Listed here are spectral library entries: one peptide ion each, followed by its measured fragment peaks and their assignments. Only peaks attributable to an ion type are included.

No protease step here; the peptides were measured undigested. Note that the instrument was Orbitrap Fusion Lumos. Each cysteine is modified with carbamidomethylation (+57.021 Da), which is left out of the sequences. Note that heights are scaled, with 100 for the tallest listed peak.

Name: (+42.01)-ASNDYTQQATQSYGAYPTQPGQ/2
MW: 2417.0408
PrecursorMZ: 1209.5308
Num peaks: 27
147.08 12 y1
155.08 2 int PG
187.07 3 y2-NH3
204.10 15 y2
283.14 5 y3-H2O
284.12 3 y3-NH3
301.15 100 y3
309.15 14 int PTQ-H2O
317.11 6 int SND
327.17 23 int PTQ
411.20 5 y4-H2O
429.21 10 y4
430.15 19 b4
490.23 4 int YPTQ
593.22 18 b5
609.30 4 y6-H2O
610.28 4 y6-NH3
627.31 67 y6
676.25 5 b6-H2O
694.27 18 b6
790.37 15 y7
822.33 5 b7
918.43 5 y9
950.38 18 b8
1021.42 48 b9
1122.47 5 b10
1337.55 15 b12
Match probability: 0.99

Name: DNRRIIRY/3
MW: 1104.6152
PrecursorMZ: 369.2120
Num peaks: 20
112.09 4 imm R-NH3
136.08 11 imm Y
182.08 3 y1
321.15 6 y2-NH3
338.18 13 y2
386.18 3 b3
427.25 4 int NRR
451.26 31 y3
514.28 5 a4
525.25 7 b4-NH3
542.28 11 b4
564.35 16 y4
638.34 4 b5-NH3
703.42 3 y5-NH3
720.45 7 y5
751.42 2 b6-NH3
859.52 15 y6-NH3
973.57 35 y7-NH3
990.59 83 y7
1105.62 100 prec
Match probability: 0.99

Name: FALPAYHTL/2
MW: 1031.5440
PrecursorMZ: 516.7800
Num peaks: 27
110.07 4 imm H
120.08 28 imm F
132.10 10 y1
136.08 3 imm Y
157.13 7 int AL-CO
169.10 2 int PA
185.13 3 int AL
191.12 22 a2
219.11 49 b2
233.15 1 y2
239.11 2 int HT
273.13 1 int YH-CO
301.13 3 int YH
332.16 3 int PAY
332.20 3 b3
352.20 5 y3-H2O
370.21 12 y3
469.22 16 int PAYH
533.27 6 y4
570.26 8 int PAYHT
586.29 3 y5-H2O
604.31 6 y5
683.35 34 y6-H2O
701.36 100 y6
796.43 2 y7-H2O
814.44 18 y7
885.48 4 y8
Match probability: 0.99

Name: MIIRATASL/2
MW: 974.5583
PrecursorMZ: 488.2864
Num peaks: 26
104.05 9 imm M
132.10 25 y1
159.08 3 int AS
173.09 1 int AT
201.12 13 y2-H2O
217.14 52 a2
219.13 30 y2
226.12 13 int ATA-H2O
244.13 22 int ATA
334.70 2 b6-H2O(2+)
413.73 1 b8-H2O(2+)
514.32 7 b4
557.36 2 a5
585.35 3 b5
600.34 11 y6-H2O
618.35 15 y6
668.39 3 b6-H2O
686.40 19 b6
713.42 20 y7-H2O
729.44 36 a7
731.44 100 y7
739.42 2 b7-H2O
757.44 61 b7
816.47 22 a8
826.45 19 b8-H2O
844.47 34 b8
Match probability: 0.99

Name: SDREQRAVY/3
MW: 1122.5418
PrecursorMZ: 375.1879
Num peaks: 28
112.09 2 imm R-NH3
136.08 29 imm Y
175.07 1 a2
182.08 15 y1
203.07 1 b2
359.17 2 b3
377.68 4 b6-H2O(2+)
413.20 1 b7-H2O(2+)
413.69 2 b7-NH3(2+)
460.21 2 a4
488.21 4 b4
508.29 2 y4
570.31 4 int REQR
616.27 3 b5
636.34 1 y5
744.37 15 a6
754.36 1 b6-H2O
755.34 11 b6-NH3
772.37 100 b6
815.41 49 a7
826.38 2 b7-NH3
843.41 33 b7
904.46 1 y7-NH3
914.48 69 a8
921.49 7 y7
942.47 7 b8
1019.49 1 y8-NH3
1036.51 13 y8
Match probability: 0.99

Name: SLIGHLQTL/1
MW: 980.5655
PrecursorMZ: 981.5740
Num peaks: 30
110.07 34 imm H
132.10 4 y1
173.13 8 a2
201.12 12 b2
215.14 5 y2-H2O
308.17 49 int IGH
343.20 7 y3-H2O
371.23 5 b4
379.21 7 int HLQ
421.25 12 int LIGH
436.23 13 int GHLQ
480.29 96 a5
490.28 22 b5-H2O
508.29 100 b5
593.38 43 a6
603.36 11 b6-H2O
611.35 16 y5
621.37 61 b6
650.36 4 y6-H2O
651.34 4 y6-NH3
668.37 14 y6
721.43 7 a7
731.41 4 b7-H2O
749.43 25 b7
763.45 5 y7-H2O
781.46 6 y7
832.46 9 b8-H2O
850.47 7 b8
963.56 11 prec-H2O
964.54 5 prec-NH3
Match probability: 0.99